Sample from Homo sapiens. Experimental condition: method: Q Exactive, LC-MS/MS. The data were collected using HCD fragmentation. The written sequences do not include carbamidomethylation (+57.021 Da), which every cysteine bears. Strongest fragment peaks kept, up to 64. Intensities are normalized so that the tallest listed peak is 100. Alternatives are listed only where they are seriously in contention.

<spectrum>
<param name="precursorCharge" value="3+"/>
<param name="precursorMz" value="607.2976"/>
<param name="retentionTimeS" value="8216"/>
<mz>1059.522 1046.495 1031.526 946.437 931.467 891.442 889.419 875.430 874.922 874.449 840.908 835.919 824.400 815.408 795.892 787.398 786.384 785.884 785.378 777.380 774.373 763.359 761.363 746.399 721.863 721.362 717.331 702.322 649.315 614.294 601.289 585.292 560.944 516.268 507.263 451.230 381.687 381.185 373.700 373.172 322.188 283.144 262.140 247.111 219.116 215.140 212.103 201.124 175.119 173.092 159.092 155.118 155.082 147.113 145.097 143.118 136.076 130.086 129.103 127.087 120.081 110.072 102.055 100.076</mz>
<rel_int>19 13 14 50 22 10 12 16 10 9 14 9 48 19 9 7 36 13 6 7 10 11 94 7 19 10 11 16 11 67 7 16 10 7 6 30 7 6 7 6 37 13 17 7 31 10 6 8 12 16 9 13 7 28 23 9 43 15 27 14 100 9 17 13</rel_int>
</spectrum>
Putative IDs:
  ATGPRQYDGIFYEFR (99%)
Modifications: none
Explained intensity: 59%
Bonds covered: 11 of 14
Protein match: Protein NipSnap homolog 3A (NIPSNAP3A, Q9UFN0)
Residues whose order the peaks leave open: P4-Y7
Assigned peaks: 175.119 (y1), 322.188 (y2), 451.230 (y3), 614.294 (y4), 761.363 (y5), 381.185 (y5(2+)), 874.449 (y6), 931.467 (y7), 1046.495 (y8), 795.892 (y12(2+)), 824.400 (y13(2+)), 874.922 (y14(2+)), 173.092 (b2), 889.419 (b8), 946.437 (b9), 1059.522 (b10), 155.082 (b2-H2O), 212.103 (b3-H2O), 145.097 (a2), 1031.526 (a10), 601.289 (precursor-H2O(3+)), 717.331 (int. PRQYDG), 102.055 (imm E), 120.081 (imm F), 136.076 (imm Y), 875.430 (y14(2+)+i)